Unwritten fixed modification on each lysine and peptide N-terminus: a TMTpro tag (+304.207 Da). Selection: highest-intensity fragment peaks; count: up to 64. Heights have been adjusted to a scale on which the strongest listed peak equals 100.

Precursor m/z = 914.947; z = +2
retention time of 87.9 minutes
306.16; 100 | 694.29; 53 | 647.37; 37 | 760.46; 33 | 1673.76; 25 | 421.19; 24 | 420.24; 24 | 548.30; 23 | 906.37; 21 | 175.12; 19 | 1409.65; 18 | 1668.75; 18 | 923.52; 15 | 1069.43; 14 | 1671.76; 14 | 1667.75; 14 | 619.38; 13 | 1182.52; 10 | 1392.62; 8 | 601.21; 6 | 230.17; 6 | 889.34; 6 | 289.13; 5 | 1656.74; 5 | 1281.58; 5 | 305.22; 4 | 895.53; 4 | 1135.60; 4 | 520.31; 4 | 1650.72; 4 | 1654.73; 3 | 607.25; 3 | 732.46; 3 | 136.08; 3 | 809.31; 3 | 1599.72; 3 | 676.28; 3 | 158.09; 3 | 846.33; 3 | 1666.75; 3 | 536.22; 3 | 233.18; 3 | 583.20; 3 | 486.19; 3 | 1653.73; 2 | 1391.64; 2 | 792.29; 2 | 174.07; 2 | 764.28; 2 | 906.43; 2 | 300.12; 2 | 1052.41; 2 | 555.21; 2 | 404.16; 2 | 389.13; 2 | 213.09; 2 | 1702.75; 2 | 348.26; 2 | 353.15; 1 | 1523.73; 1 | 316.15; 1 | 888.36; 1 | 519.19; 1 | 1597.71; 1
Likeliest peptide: DQVIYPDSADDMR
Probability: 99%
Elemental formula: C71[13C]7H122N18[15N]2O28S | Calculated monoisotopic mass: 1827.8634 Da | Intensity explained: 81% | From protein: ATP-binding cassette sub-family D member 2 (Abcd2, Q61285) | Residues: 560-572 | Protein's organism: Mus musculus | Observed mass: 1827.879 Da | Residues the ladder does not order: none
Fragment assignments: {"y1 +R": 175.12, "y2 +M": 306.16, "y3 +D": 421.19, "y4 +D": 536.22, "y5 +A": 607.25, "y6 +S": 694.29, "y7 +D": 809.31, "y8 +P": 906.37, "y9 +Y": 1069.43, "y10 +I": 1182.52, "y11 +V": 1281.58, "y12 +Q": 1409.65, "b1 +D": 420.24, "b2 +Q": 548.30, "b3 +V": 647.37, "b4 +I": 760.46, "b5 +Y": 923.52, "b7 +PD": 1135.60, "b11": 1523.73, "y1-NH3": 158.09, "y2-NH3": 289.13, "y3-NH3": 404.16, "y4-NH3": 519.19, "y6-H2O": 676.28, "y7-NH3": 792.29, "y8-H2O": 888.36, "y8-NH3": 889.34, "y9-NH3": 1052.41, "y12-H2O": 1391.64, "y12-NH3": 1392.62, "a2": 520.31, "a3": 619.38, "a4": 732.46, "a5": 895.53, "parent-NH3++": 906.43, "internal-PD": 213.09, "internal-PDS": 300.12, "internal-DSAD": 389.13, "internal-PDSAD": 486.19, "internal-PDSADD": 601.21, "imm(Y)": 136.08, "tag ion": 305.22}

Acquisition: Biological source: Mus musculus. Experimental condition: run type: fraction series; material: hippocampus; fraction: 20. Proteolysis was carried out with trypsin. Which instrument and fragmentation? Orbitrap Exploris 480 and HCD.